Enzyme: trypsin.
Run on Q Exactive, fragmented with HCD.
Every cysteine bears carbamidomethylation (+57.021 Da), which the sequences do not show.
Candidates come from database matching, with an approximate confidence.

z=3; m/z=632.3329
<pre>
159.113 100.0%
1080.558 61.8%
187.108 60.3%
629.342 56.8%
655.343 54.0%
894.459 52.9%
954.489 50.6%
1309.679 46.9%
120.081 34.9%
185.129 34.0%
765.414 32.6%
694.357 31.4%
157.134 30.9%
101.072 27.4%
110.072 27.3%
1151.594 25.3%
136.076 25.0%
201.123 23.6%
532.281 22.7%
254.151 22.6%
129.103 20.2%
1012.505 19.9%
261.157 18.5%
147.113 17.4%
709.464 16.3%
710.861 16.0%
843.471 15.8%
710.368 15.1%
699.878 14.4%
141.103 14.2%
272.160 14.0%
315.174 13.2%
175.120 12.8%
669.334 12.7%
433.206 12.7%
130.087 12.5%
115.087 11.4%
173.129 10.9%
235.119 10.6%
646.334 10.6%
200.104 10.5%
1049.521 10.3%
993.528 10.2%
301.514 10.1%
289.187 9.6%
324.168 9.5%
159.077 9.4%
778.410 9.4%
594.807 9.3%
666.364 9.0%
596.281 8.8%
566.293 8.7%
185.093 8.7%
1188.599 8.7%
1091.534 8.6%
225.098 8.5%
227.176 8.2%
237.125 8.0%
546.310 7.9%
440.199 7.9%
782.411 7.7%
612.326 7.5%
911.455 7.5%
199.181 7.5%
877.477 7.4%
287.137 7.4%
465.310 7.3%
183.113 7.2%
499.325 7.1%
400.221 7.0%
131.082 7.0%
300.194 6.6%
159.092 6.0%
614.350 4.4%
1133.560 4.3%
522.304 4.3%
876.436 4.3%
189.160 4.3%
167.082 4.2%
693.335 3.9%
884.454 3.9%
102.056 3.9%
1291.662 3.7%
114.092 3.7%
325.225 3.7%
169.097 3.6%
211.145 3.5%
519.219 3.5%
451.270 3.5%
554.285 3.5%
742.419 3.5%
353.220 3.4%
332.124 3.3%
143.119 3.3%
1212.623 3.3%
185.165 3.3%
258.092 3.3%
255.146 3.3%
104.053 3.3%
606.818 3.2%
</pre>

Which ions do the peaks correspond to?
y1 +K 147.113
y2 +N 261.157
y2²⁺ 131.082
y4 +GD 433.206
y5 +V 532.281
y6 +H 669.334
y7 +L 782.411
y8 +E 911.455
y9 +T 1012.505
y11 +SL 1212.623
y11²⁺ 606.818
y12 +P 1309.679
y12²⁺ 655.343
b2 +SV 187.108
b3 +L 300.194
y1-H2O 129.103
y1-NH3 130.087
y12-H2O 1291.662
y12-H2O²⁺ 646.334
y13-H2O²⁺ 710.368
y13-NH3²⁺ 710.861
b2-H2O 169.097
a2 159.113
internal LSA-H2O 254.151
internal LSA 272.160
internal SAQ 287.137
internal LSAQ 400.221
imm Q 101.072
imm E 102.056
imm H 110.072

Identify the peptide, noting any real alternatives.
SVLSAQPSLTELHVGDNK - very high

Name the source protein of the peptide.
Ribonuclease inhibitor (RNH1, A0A8V1A8L5, Gallus gallus), residues 237 to 254; the same sequence is also encoded elsewhere (other genes: 1).

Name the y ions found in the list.
y1, y2, y4, y5, y6, y7, y8, y9, y11 and y12.